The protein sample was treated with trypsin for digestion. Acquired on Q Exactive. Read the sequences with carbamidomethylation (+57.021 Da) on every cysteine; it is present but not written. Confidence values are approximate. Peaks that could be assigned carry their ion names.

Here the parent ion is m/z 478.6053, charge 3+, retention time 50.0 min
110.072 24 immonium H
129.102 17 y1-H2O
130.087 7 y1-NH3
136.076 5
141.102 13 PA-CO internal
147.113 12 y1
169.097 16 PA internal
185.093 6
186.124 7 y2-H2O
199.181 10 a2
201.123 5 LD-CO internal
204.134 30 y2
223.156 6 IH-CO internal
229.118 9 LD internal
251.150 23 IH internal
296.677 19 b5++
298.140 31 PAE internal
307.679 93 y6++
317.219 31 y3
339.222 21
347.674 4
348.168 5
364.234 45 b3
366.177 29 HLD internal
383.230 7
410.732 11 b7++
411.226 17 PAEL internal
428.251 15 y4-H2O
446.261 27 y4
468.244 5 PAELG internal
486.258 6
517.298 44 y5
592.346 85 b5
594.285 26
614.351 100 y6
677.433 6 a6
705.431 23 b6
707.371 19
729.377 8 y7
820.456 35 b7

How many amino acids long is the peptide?
A total of 13 residues.

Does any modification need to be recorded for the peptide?
No modification to report.

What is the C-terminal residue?
Lysine, i.e. K.

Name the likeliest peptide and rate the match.
* IIHLDIDPAELGK, probability 99%